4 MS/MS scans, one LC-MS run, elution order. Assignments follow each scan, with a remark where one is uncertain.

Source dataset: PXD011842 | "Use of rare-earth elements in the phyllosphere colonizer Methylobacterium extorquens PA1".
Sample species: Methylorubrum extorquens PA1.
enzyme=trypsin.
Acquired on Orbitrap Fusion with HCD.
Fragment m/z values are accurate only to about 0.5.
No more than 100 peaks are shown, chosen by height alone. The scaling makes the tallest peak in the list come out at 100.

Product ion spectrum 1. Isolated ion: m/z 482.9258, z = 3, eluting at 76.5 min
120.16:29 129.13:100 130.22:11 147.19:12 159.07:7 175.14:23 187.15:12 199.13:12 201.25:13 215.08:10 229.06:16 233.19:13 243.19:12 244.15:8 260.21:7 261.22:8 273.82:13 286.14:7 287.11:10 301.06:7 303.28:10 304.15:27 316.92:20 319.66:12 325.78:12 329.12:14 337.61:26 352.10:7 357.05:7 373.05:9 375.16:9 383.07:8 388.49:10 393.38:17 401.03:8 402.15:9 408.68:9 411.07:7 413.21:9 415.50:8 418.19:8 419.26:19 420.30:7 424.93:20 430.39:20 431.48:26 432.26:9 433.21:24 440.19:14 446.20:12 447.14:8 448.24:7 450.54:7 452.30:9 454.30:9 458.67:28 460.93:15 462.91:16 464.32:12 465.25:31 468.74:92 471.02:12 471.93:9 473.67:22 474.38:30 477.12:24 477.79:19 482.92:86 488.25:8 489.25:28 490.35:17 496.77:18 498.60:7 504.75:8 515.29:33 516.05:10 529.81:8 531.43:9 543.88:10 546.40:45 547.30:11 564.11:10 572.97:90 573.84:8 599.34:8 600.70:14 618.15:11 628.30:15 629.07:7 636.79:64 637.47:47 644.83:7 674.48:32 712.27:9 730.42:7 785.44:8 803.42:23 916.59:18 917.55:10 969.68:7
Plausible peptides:
1. [+43.0058]-MKDILEKLEER: 70%
2. MK[+43.0058]DILEKLEER: 15%
Ions assigned, taking the likeliest candidate:
- y1, 175.14
- y2, 304.15
- y6++, 402.15
- b3, 418.19
- y3, 433.21
- precursor-H2O+++, 477.12
- y8++, 515.29
- y4, 546.40
- y4 13C, 547.30
- y9++, 572.97
- y10++ or b10++, 636.79
- y5, 674.48
- y6-H2O, 785.44
- y6, 803.42
- y7, 916.59
- y7 13C, 917.55

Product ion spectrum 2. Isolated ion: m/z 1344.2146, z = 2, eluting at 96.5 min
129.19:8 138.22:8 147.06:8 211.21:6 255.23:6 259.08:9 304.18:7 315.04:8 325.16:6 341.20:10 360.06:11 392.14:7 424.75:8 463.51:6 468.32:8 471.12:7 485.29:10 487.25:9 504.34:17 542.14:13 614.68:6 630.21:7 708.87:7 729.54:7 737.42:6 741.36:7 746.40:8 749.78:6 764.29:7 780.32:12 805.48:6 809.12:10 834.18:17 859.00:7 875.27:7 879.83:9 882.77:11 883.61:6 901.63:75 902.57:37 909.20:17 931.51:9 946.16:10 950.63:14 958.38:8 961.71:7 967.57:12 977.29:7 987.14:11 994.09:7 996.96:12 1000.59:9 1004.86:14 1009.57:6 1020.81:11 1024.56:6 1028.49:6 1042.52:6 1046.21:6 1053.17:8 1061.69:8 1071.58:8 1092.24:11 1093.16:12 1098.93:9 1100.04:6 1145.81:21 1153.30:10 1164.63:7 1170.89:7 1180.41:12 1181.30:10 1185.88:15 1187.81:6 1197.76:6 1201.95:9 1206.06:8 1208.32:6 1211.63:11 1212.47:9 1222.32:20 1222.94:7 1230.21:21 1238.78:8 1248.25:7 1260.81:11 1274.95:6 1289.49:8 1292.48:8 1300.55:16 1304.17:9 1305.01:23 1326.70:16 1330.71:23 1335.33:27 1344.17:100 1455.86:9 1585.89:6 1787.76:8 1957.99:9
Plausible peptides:
1. IATAESC[+57.0215]TGGLVAGLLTAVPGSSAVVER via the M+1 peak: 80%
Ions assigned:
- y2, 304.18
- b5-H2O, 468.32
- y4-NH3, 485.29
- b8, 834.18
- y9, 901.63
- y9 13C, 902.57
- y10, 1000.59
- b11, 1061.69
- y11, 1071.58
- y15, 1455.86

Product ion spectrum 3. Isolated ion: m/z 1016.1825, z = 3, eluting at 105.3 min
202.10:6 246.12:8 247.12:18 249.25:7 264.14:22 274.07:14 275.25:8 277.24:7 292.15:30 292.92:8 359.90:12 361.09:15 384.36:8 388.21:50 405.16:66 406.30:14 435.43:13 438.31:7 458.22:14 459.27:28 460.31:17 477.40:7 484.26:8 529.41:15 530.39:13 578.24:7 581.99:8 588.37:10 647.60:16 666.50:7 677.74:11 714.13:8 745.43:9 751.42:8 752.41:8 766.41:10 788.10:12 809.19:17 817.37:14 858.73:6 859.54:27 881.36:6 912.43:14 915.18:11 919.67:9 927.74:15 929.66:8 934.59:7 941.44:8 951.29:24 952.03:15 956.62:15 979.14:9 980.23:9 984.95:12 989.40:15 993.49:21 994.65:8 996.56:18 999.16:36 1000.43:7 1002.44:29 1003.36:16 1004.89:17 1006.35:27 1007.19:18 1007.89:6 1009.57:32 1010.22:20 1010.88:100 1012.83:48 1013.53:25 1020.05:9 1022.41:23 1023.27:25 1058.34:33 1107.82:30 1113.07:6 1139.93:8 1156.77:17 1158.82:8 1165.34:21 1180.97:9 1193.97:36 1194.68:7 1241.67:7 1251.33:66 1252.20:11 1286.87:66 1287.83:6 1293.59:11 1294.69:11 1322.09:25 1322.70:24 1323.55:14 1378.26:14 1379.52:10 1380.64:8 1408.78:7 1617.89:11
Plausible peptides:
1. QYLAANGDVAAAGLN[+0.9840]PLLHYLEYGAVEGR: 55%
2. QYLAAN[+0.9840]GDVAAAGLNPLLHYLEYGAVEGR: 5%
Ions assigned, taking the likeliest candidate:
- a2, 264.14
- b2, 292.15
- y3, 361.09
- b3-NH3, 388.21
- b3, 405.16
- b3 13C, 406.30
- b4-H2O, 458.22
- b4-NH3, 459.27
- y15+++, 578.24
- y6, 588.37
- y11++, 647.60
- y7, 751.42
- y14++, 809.19
- y9, 993.49
- y9 13C, 994.65
- precursor-H2O+++, 1010.22
- y19++, 1022.41
- y20++, 1058.34
- y21++, 1107.82
- y22++, 1165.34
- y23++, 1193.97
- y24-H2O++, 1241.67
- y11, 1293.59
- y11 13C, 1294.69
- y26++, 1322.09
- y27++, 1378.26

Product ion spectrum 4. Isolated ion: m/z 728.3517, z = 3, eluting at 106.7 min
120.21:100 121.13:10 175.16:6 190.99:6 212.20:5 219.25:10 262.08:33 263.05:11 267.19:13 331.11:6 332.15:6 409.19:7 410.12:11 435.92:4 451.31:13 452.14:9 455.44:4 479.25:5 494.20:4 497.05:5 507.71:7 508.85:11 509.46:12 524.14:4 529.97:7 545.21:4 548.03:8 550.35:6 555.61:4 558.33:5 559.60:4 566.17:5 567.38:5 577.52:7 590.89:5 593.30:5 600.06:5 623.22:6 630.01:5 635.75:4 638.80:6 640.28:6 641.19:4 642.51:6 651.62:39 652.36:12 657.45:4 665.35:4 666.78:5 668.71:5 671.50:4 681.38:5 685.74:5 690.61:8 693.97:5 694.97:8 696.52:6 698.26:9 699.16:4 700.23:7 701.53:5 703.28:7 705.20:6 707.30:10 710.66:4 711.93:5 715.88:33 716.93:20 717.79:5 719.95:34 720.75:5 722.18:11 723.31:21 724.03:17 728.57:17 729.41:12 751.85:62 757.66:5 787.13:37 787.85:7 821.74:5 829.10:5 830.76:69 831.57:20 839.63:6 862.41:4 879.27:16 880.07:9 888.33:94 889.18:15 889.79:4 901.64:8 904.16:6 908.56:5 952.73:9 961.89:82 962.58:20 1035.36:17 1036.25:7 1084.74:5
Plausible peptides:
1. [+43.0058]-AFFDSAAEGLDDLAGSIERR: 70%
Ions assigned:
- imm. F, 120.21
- y1, 175.16
- b2, 262.08
- b3, 409.19
- y8++, 451.31
- y9++, 508.85
- b4, 524.14
- y12++, 651.62
- y19+++, 690.61
- b13++, 698.26
- y13++, 715.88
- y14++, 751.85
- y15++, 787.13
- y16++, 830.76
- y17++, 888.33
- y8, 901.64
- y18++, 961.89
- y19++, 1035.36